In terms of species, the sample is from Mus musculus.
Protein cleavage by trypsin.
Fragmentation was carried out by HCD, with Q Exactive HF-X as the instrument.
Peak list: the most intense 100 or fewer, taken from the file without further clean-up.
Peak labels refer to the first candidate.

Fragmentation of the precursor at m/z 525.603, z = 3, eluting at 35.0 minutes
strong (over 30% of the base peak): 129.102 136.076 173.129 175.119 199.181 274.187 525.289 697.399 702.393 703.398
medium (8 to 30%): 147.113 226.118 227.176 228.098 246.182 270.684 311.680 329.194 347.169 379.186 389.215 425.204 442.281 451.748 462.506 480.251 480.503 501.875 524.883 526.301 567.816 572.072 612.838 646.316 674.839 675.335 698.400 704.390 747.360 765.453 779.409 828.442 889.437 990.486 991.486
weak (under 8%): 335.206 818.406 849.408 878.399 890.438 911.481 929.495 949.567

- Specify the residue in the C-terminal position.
  It is arginine (R).

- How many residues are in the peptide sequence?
  The peptide is 13 residues long.

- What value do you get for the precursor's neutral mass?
  1573.787 Da [(m/z − 1.00728) × 3].

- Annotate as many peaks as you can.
  y2 = 274.187; y1 = 175.119; b6 = 697.399; y5 = 646.316; y6 = 747.360; y3 = 389.215; b6+i = 698.400; b7 = 828.442; y7 = 878.399; b8-18 = 911.481; b8 = 929.495

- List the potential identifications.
  AIRNIEMTQEDVR
Match probability: 0.99
Also possible: none

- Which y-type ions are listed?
  y1, y2, y3, y5, y6 and y7.

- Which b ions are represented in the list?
  b6, b7 and b8.

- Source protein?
  U5 small nuclear ribonucleoprotein 200 kDa helicase (Snrnp200, Q6P4T2), residues 635 to 647.